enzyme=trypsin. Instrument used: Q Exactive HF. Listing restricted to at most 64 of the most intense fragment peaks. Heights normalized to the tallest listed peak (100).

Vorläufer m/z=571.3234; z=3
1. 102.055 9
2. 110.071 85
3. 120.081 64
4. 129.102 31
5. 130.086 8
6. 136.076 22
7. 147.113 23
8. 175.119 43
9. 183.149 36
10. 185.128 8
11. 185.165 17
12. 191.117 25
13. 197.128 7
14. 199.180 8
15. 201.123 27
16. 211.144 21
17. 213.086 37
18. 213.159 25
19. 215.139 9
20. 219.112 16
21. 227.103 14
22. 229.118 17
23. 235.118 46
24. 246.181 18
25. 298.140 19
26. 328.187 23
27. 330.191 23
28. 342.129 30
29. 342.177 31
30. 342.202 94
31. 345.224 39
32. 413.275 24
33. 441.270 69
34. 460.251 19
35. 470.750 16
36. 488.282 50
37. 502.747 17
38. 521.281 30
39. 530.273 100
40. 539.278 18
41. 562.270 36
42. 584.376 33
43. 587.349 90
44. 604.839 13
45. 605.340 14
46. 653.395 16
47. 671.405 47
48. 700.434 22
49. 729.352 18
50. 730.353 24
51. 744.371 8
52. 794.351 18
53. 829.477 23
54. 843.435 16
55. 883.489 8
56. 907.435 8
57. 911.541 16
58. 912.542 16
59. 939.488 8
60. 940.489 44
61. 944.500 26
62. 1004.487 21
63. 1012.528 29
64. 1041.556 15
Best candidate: KALTGLSPDEIVNQVK - high
Mods: none
Error: -1.9 ppm
Matched intensity: 35%
Bond coverage: 9 of 15
Neutral mass: 1710.948 Da
Order not fixed by the main ion series: K1-L6, N13-Q14
Explained peaks:
  147.113 y_1
  246.181 y_2
  488.282 y_4
  587.349 y_5
  700.434 y_6
  829.477 y_7
  944.500 y_8
  1041.556 y_9
  521.281 y_9++
  584.376 b_6
  671.405 b_7
  883.489 b_9
  1012.528 b_10
  129.102 y_1-H2O
  130.086 y_1-NH3
  653.395 b_7-H2O
  342.129 int. PDE
  342.177 int. VNQ
  342.202 int. EIV
  102.055 immonium E